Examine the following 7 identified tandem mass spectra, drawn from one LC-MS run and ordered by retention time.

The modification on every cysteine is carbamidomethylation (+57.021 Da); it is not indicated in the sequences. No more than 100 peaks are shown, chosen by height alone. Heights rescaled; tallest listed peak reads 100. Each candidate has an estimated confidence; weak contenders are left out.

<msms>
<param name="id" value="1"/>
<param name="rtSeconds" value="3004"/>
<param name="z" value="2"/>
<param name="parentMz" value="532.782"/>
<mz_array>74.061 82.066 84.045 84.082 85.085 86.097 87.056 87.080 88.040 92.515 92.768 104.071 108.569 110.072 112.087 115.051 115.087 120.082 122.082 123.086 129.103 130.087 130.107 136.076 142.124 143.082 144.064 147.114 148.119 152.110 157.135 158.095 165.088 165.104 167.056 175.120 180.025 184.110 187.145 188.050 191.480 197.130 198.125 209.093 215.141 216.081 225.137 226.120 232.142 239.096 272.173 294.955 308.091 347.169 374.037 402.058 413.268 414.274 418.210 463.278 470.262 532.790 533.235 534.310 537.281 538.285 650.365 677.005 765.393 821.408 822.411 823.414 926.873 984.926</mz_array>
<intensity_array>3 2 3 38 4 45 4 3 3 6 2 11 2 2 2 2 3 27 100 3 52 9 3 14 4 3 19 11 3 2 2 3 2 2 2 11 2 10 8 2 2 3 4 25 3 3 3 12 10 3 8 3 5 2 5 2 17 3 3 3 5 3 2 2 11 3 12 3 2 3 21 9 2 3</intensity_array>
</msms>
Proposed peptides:
- NKGDLGTFGR (98%)
Fragment assignments:
74.061	immonium T
84.082	immonium K-NH3
85.085	immonium K-NH3 13C
86.097	immonium L/I
87.056	a1
88.040	immonium D
112.087	immonium R-NH3
120.082	immonium F
158.095	y1-NH3
175.120	y1
225.137	b2-H2O
226.120	b2-NH3
232.142	y2
272.173	a3
537.281	y5
538.285	y5 13C
650.365	y6
765.393	y7
822.411	y8
823.414	y8 13C

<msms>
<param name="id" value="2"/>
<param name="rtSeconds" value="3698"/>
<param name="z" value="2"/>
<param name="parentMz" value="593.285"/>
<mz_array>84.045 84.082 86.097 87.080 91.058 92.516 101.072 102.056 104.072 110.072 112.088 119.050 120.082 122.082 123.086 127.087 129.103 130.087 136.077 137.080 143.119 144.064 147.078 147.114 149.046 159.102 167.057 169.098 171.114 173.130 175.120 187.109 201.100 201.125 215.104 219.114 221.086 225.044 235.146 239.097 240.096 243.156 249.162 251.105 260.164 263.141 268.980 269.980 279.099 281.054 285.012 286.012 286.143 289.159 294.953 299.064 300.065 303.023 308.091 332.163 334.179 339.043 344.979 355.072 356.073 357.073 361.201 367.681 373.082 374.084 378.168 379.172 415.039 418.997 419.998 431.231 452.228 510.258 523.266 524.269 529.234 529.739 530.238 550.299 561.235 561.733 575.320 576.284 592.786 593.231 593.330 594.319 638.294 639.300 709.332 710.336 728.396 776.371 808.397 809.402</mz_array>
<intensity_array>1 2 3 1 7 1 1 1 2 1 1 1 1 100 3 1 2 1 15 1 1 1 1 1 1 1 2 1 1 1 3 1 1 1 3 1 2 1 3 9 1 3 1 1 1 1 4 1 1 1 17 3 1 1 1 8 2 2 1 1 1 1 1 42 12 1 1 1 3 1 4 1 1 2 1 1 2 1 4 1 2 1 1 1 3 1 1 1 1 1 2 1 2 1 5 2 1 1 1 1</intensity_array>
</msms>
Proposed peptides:
- VDYVADAGGYR (90%)
Fragment assignments:
112.088	immonium R-NH3
136.077	immonium Y
137.080	immonium Y 13C
175.120	y1
187.109	a2
215.104	b2
378.168	b3
379.172	b3 13C
452.228	y4
523.266	y5
524.269	y5 13C
638.294	y6
639.300	y6 13C
709.332	y7
710.336	y7 13C
808.397	y8
809.402	y8 13C

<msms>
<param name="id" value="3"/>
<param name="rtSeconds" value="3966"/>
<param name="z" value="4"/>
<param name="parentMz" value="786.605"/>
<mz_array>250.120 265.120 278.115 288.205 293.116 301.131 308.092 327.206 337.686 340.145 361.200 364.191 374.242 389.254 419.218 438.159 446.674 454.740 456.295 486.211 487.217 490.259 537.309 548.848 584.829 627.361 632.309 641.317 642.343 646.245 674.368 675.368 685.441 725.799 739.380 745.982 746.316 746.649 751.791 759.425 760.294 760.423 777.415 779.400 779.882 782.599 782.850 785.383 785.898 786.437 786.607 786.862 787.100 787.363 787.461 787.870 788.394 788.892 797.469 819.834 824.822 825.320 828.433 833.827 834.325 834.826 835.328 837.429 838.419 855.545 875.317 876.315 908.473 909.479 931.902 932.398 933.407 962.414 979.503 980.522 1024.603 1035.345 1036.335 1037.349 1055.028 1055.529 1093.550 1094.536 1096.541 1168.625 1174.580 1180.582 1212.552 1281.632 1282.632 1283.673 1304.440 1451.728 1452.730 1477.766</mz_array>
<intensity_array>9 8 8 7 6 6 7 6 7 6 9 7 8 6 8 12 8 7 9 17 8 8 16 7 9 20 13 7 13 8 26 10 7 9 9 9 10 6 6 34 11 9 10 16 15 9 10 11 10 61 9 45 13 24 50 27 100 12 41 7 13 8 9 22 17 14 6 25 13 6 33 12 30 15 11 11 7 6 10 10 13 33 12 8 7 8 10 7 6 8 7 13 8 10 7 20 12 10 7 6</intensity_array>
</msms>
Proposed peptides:
- HGYQCNDCPGDKSFPVTSNAAYHYNIK (99%)
Fragment assignments:
337.686	y5++
340.145	b3-H2O
374.242	y3
419.218	y6++
438.159	b7++
454.740	y7++
486.211	b4
487.217	b4 13C
490.259	y8++
537.309	y4
632.309	y11-H2O++
641.317	y11++
646.245	b5
674.368	y5
675.368	y5 13C
739.380	y13++
745.982	b20+++
746.316	b20+++ 13C
746.649	b20+++ 13C2
760.294	b6
786.607	precursor++++
824.822	b14-H2O++
825.320	b14-H2O++ 13C
833.827	b14++
834.325	b14++ 13C
834.826	b14++ 13C2
835.328	b14++ 13C3
837.429	y6
875.317	b7
876.315	b7 13C
908.473	y7
909.479	y7 13C
979.503	y8
1035.345	b8
1055.028	y19++
1055.529	y19++ 13C
1093.550	y9
1180.582	y10
1281.632	y11
1282.632	y11 13C
1304.440	b11
1477.766	y13

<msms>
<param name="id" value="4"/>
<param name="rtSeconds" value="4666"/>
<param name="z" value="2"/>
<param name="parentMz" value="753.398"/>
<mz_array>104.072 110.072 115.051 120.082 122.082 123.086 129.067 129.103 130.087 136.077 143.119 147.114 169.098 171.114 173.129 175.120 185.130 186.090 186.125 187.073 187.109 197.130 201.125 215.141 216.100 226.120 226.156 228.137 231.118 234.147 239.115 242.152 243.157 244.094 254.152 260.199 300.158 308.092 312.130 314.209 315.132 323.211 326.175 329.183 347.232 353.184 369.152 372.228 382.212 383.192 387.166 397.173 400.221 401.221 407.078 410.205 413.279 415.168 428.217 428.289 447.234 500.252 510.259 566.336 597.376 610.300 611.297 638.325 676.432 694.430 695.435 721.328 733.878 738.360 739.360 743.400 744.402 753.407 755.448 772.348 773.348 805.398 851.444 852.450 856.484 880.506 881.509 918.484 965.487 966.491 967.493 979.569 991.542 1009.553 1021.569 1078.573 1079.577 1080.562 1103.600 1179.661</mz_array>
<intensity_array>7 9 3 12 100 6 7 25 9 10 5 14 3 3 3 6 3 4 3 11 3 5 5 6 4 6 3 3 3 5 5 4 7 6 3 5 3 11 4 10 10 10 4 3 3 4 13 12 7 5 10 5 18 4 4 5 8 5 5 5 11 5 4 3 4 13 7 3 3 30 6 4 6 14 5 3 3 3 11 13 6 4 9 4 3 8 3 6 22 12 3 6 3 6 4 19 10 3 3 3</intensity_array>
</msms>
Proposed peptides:
- AGEGIINLQYGTNR (90%)
Fragment assignments:
129.067	b2
136.077	immonium Y
175.120	y1
244.094	int. GEG
300.158	int. EGI
315.132	b4
400.221	a5
401.221	a5 13C
410.205	b5-H2O
428.217	b5
447.234	y4
610.300	y5
638.325	b7-NH3
721.328	y6-NH3
738.360	y6
739.360	y6 13C
851.444	y7
852.450	y7 13C
965.487	y8
966.491	y8 13C
967.493	y8 13C2
1078.573	y9
1079.577	y9 13C

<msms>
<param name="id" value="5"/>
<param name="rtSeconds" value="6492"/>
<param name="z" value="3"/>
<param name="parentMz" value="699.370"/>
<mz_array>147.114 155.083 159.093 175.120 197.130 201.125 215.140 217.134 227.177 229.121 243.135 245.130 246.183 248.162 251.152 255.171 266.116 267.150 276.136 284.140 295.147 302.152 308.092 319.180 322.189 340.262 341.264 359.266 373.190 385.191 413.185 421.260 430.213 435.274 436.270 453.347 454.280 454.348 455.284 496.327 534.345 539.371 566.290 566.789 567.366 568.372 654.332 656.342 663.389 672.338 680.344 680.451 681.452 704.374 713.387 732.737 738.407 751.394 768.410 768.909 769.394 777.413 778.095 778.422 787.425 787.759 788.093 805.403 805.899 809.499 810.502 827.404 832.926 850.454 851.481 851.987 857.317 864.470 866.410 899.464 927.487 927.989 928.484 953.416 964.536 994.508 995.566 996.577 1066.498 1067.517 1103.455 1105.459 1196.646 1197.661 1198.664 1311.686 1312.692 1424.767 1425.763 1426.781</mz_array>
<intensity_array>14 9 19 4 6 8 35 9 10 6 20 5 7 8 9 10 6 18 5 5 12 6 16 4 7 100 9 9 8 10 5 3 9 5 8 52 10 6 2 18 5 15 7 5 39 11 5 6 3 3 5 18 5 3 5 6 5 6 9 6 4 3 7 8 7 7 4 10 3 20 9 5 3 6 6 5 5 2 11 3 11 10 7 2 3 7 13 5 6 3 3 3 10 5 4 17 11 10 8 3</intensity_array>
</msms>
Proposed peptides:
- IEGPFQLDSNWELAHLVK (99%)
Fragment assignments:
147.114	y1
159.093	immonium W
215.140	a2
243.135	b2
246.183	y2
302.152	int. GPF
322.189	int. LAH
359.266	y3
373.190	int. PFQ
421.260	int. AHLV
430.213	int. GPFQ
435.274	int. LAHL
496.327	y4
567.366	y5
568.372	y5 13C
654.332	b6-H2O
656.342	y11++
672.338	b6
680.451	y6
681.452	y6 13C
704.374	y12-NH3++
768.410	y13-NH3++
768.909	y13-NH3++ 13C
809.499	y7
810.502	y7 13C
850.454	y14++
927.487	y16++
927.989	y16++ 13C
928.484	y16++ 13C2
995.566	y8
996.577	y8 13C
1196.646	y10
1311.686	y11
1312.692	y11 13C
1424.767	y12
1425.763	y12 13C

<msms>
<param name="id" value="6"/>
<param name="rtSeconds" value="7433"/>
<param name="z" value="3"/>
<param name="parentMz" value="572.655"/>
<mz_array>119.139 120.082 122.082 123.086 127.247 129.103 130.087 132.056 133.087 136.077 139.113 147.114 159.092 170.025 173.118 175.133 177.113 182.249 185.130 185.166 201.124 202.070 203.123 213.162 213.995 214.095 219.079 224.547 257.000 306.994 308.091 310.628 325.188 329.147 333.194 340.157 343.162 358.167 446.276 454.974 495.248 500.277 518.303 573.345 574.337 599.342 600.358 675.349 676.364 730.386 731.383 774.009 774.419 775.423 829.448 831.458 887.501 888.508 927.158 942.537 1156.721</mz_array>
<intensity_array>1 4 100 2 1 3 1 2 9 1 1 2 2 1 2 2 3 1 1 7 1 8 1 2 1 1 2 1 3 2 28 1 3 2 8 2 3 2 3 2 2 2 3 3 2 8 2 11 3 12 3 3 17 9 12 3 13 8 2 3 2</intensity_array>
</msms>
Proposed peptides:
- KLEEVMVIVNDLWK (99%)
Fragment assignments:
129.103	y1-H2O
130.087	y1-NH3
147.114	y1
159.092	immonium W
177.113	b3-H2O++
329.147	int. VND
333.194	y2
343.162	int. NDL
446.276	y3
500.277	b4
599.342	b5
675.349	y5
730.386	b6
731.383	b6 13C
774.419	y6
775.423	y6 13C
829.448	b7
887.501	y7
888.508	y7 13C
942.537	b8

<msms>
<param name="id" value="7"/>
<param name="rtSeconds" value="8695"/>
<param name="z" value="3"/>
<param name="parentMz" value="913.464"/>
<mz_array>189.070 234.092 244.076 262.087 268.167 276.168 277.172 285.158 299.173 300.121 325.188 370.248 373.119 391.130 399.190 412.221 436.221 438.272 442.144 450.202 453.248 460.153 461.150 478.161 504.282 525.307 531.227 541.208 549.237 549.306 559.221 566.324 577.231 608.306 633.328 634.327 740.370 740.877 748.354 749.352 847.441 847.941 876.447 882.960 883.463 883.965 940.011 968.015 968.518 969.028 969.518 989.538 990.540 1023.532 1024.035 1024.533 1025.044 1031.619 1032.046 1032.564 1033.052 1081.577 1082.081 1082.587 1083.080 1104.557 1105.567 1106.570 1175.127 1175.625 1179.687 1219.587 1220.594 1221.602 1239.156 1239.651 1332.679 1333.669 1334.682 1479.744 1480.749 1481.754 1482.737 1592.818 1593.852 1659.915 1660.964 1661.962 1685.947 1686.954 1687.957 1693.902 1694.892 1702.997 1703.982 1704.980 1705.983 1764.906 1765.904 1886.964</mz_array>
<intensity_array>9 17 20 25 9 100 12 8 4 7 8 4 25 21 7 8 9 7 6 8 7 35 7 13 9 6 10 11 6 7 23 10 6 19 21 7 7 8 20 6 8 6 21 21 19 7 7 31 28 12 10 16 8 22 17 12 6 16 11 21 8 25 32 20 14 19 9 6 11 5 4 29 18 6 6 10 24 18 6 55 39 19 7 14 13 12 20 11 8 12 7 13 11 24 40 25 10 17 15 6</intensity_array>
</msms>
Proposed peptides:
- CTESVVQGIATIFLDDIKDEIDTR (99%)
Fragment assignments:
234.092	a2
244.076	b2-H2O
262.087	b2
276.168	y2
277.172	y2 13C
285.158	int. VQG
299.173	int. QGI
373.119	b3-H2O
391.130	b3
460.153	b4-H2O
478.161	b4
504.282	y4
549.237	a5
559.221	b5-H2O
577.231	b5
633.328	y5
634.327	y5 13C
740.370	y12++
740.877	y12++ 13C
748.354	y6
749.352	y6 13C
847.441	y14++
847.941	y14++ 13C
876.447	y7
882.960	y15++
883.463	y15++ 13C
883.965	y15++ 13C2
968.015	y17++
968.518	y17++ 13C
969.028	y17++ 13C2
989.538	y8
990.540	y8 13C
1023.532	y18-NH3++
1024.035	y18-NH3++ 13C
1024.533	y18-NH3++ 13C2
1032.046	y18++
1081.577	y19++
1082.081	y19++ 13C
1082.587	y19++ 13C2
1083.080	y19++ 13C3
1104.557	y9
1105.567	y9 13C
1106.570	y9 13C2
1219.587	y10
1220.594	y10 13C
1221.602	y10 13C2
1239.156	y22++
1239.651	y22++ 13C
1332.679	y11
1479.744	y12
1480.749	y12 13C
1481.754	y12 13C2
1592.818	y13
1764.906	y15
1765.904	y15 13C

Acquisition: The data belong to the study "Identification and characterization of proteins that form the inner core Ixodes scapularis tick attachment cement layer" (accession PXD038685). Species listed for the study: Ixodes scapularis and Oryctolagus cuniculus. Conditions of this sample: extract: urea protein extract, trypsin digest. The enzyme used for digestion was trypsin. Instrument used: Q Exactive HF.